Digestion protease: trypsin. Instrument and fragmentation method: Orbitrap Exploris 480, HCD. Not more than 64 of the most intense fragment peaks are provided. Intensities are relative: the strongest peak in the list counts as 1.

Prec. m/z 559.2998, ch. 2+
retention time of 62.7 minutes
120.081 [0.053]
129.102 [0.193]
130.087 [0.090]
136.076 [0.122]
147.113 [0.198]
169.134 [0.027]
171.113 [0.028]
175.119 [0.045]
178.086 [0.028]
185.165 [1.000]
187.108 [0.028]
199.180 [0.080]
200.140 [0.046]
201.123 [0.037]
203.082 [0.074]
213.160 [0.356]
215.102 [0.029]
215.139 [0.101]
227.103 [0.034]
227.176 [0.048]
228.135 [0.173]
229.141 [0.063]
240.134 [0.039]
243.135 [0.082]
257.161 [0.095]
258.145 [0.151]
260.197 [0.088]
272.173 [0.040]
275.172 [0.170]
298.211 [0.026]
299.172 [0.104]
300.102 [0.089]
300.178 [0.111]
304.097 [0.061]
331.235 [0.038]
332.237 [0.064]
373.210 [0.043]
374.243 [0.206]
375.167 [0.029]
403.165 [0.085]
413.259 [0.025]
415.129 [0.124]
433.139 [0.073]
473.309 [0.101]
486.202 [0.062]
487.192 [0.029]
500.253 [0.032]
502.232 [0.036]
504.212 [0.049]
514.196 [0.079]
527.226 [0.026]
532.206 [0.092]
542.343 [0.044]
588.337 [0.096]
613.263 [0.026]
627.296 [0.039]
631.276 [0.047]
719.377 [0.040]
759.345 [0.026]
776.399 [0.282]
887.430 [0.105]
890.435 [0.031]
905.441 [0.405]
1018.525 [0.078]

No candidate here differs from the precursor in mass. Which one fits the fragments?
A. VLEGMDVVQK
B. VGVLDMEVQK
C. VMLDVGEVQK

A = VLEGMDVVQK. Count of matched b and y ions: 10 for A, 4 for B and 4 for C.

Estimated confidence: firm
Assigned peaks: 129.102 (y1-18), 130.087 (y1-17), 147.113 (y1), 185.165 (a2), 187.108 (DV-28 internal), 200.140 (VQ-28 internal), 213.160 (b2), 215.102 (DV internal), 215.139 (LE-28 internal), 228.135 (VQ internal), 243.135 (LE internal), 257.161 (y2-18), 258.145 (y2-17), 275.172 (y2), 304.097 (GMD internal), 374.243 (y3), 403.165 (GMDV internal), 433.139 (EGMD internal), 473.309 (y4), 588.337 (y5), 719.377 (y6), 776.399 (y7), 887.430 (y8-18), 905.441 (y8), 1018.525 (y9)